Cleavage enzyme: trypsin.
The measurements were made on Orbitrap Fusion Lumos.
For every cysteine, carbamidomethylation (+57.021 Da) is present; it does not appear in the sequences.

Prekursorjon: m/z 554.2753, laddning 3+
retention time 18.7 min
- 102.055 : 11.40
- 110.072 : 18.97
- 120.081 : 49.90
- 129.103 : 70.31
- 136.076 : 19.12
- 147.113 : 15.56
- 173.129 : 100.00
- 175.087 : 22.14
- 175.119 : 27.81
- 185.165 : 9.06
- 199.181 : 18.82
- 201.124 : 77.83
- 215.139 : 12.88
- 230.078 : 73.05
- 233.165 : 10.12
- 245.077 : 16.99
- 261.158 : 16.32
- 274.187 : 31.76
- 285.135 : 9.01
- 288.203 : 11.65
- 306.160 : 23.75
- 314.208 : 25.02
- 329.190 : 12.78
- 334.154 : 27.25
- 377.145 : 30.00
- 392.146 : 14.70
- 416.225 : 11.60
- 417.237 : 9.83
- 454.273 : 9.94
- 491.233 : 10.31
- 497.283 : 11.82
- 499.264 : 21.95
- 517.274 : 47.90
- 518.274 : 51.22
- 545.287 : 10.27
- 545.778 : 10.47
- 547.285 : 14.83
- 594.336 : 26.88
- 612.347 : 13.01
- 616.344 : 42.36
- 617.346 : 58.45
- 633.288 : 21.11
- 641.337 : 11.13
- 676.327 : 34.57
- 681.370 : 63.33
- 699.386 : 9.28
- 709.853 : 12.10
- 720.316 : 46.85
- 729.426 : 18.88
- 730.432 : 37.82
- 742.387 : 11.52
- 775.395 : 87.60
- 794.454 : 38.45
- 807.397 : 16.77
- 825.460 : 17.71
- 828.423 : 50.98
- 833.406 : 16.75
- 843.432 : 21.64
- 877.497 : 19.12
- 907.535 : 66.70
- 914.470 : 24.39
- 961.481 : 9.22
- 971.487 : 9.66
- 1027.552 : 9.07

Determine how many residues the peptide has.
Its length is 14 residues.

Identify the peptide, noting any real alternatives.
  QRVDISELSDEDVR (prob. 99%)

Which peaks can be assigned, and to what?
681.370  b6-H2O
828.423  b7
720.316  y6
274.187  y2
175.119  y1
594.336  b5-H2O
499.264  b4
633.288  y5
833.406  y7
612.347  b5
102.055  imm(E)
699.386  b6
Likely also present: DNFLVTSPGR [z=2] - b2 230.078, b3 377.145, y4 416.225, y5 517.274, y6 616.344, y7 729.426